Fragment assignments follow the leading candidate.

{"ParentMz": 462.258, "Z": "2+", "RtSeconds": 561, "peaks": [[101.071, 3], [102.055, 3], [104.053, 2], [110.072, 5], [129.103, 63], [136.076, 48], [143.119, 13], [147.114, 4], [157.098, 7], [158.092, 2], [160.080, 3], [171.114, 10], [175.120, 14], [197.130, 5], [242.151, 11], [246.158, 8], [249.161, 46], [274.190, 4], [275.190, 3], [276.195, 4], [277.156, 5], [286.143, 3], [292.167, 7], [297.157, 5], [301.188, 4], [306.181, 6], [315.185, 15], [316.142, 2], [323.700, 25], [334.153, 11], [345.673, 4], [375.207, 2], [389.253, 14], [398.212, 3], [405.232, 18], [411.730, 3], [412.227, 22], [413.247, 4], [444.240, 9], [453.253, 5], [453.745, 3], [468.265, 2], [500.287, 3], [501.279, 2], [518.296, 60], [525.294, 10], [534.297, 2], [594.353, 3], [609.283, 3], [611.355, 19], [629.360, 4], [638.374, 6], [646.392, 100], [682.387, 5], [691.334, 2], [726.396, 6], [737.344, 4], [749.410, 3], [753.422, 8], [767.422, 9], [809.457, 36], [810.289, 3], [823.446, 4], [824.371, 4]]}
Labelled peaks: y1 175.120 | y2 274.190 | y4 468.265 | y5 525.294 | y6 638.374 | y7 767.422 | b2 157.098 | b3 286.143 | b6^2+ 297.157 | b8^2+ 375.207 | y1-NH3 158.092 | y7-H2O 749.410 | a2 129.103 | prec-H2O^2+ 453.253 | prec-NH3^2+ 453.745 | immonium E 102.055 | immonium H 110.072
Peptide: GVELGHGVR
Confidence: 99%
Elemental formula: C39H66N14O12
Calculated mass: 922.4985 Da
Explained intensity: 20%
Bonds covered: 7 of 8
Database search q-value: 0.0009
Protein match: Bifunctional uridylyltransferase/uridylyl-removing enzyme (glnD, A0A4P6HHF4)
Protein positions: 112-120

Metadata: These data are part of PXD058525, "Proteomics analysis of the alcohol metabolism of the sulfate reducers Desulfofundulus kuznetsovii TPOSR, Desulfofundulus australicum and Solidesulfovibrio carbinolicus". Sample details: material: cells; genotype: wild type; treatment: electron donor: ethanol; dose: 20 mM; medium: sulfate basal medium with cobalt and vitamin B12; time: mid-exponential phase. The digest was prepared with trypsin. The mass spectrometer used was Orbitrap Exploris 480, with HCD as the fragmentation method.